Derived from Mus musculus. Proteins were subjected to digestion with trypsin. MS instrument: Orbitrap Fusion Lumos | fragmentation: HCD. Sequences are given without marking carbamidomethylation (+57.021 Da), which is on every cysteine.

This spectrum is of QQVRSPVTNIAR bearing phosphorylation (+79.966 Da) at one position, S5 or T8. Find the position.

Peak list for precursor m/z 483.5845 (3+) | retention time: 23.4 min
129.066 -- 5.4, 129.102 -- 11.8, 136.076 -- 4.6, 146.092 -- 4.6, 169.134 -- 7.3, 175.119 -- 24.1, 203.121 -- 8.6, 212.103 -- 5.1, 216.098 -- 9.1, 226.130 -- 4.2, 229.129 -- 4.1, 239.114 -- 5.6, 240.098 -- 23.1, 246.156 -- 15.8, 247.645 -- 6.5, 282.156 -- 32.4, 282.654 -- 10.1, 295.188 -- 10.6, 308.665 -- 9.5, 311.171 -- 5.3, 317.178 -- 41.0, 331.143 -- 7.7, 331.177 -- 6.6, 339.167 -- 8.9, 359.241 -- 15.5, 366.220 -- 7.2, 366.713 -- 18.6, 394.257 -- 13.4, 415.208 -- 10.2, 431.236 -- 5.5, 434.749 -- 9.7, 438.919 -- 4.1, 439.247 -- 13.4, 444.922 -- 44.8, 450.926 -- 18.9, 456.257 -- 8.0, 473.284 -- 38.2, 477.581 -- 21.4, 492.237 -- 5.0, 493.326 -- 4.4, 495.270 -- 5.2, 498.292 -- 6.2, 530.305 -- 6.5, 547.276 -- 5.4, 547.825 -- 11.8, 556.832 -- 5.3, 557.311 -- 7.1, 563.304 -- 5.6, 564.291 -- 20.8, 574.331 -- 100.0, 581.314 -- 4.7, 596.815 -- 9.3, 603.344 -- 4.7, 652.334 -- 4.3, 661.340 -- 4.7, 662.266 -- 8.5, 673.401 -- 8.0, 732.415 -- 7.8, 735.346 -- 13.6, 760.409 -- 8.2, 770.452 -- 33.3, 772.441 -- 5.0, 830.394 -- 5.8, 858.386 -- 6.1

Putting the modification on S5 matches y5 at 574.331, y6 at 673.401 and y7 at 770.452; putting it on T8 does not. The site of modification is S5; the peptide is QQVRS[Phospho]PVTNIAR.

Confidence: 0.99
Peak assignments: 175.119 = y1; 216.098 = internal TN; 229.129 = a2; 239.114 = b2-H2O; 240.098 = b2-NH3; 246.156 = y2; 247.645 = b4-H2O++; 331.143 = b5-H2O++; 339.167 = b3-NH3; 359.241 = y3; 450.926 = precursor-H3PO4+++; 456.257 = y4-NH3; 473.284 = y4; 477.581 = precursor-H2O+++; 495.270 = b4-NH3; 498.292 = y9-H3PO4++; 547.276 = y9++; 547.825 = y10-H3PO4++; 574.331 = y5; 581.314 = b5-H3PO4; 596.815 = y10++; 652.334 = y11-NH3++; 662.266 = b5-NH3; 673.401 = y6; 770.452 = y7; 858.386 = b7-NH3